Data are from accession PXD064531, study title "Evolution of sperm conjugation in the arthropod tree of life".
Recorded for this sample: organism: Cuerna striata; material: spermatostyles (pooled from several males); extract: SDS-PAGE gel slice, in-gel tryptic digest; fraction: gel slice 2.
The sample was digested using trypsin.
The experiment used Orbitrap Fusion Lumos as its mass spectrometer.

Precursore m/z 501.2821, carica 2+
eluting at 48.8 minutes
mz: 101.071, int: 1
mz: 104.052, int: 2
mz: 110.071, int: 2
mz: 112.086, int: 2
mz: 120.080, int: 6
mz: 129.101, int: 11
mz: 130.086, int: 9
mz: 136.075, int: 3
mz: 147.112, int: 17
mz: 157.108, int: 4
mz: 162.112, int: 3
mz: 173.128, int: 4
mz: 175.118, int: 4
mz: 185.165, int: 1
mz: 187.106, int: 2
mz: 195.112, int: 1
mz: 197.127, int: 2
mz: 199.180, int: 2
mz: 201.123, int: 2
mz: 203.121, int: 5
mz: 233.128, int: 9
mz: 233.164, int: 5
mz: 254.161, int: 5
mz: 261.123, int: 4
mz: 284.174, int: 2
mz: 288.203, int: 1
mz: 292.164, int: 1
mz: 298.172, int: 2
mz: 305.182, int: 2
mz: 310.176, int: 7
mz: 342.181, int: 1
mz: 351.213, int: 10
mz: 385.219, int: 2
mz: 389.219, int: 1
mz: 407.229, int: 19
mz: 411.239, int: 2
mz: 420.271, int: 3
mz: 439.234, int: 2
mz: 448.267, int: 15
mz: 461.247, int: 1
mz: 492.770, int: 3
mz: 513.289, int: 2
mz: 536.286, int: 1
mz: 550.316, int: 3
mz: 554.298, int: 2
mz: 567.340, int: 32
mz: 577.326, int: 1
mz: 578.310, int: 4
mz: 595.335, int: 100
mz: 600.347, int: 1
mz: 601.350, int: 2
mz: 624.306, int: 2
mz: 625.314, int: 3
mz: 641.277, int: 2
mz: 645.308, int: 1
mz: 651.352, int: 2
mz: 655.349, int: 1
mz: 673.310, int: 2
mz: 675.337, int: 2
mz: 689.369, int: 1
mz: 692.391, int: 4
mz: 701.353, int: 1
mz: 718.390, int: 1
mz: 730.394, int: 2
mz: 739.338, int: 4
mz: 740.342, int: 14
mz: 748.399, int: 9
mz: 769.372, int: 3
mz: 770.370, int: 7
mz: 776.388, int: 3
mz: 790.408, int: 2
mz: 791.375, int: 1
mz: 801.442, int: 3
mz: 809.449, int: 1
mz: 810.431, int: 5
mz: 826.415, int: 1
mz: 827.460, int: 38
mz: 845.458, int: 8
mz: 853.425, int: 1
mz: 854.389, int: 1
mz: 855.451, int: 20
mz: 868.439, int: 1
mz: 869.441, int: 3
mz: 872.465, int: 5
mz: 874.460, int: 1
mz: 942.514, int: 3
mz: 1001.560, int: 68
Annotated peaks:
147.112	y1 +K
310.176	y2 +Y
407.229	y3 +P
554.298	y4 +F
651.352	y5 +P
748.399	y6 +P
845.458	y7 +P
254.161	b2 +RP
351.213	b3 +P
448.267	b4 +P
595.335	b5 +F
298.172	b5²⁺
692.391	b6 +P
855.451	b7 +Y
129.101	y1-H2O
130.086	y1-NH3
292.164	y2-H2O
389.219	y3-H2O
536.286	y4-H2O
577.326	b5-H2O
578.310	b5-NH3
420.271	a4
567.340	a5
827.460	a7
492.770	precursor-NH3²⁺
1001.560	precursor
195.112	int(PP)
233.128	int(PY-CO)
261.123	int(PY)
342.181	int(PPF)
439.234	int(PPPF)
112.086	imm. R-NH3
120.080	imm. F
136.075	imm. Y
Peptide candidates:
  RPPPFPYK (near certain)
PTMs: none | Formula: C50H72N12O10 | Intensity explained: 76% | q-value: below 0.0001 | Protein match: NADH dehydrogenase [ubiquinone] 1 alpha subcomplex subunit 10, mitochondrial (g.27395, A0A1B6FVR3) | Position in protein: 54-61 | Precursor neutral mass: 1000.550 Da | Residues the ladder does not order: none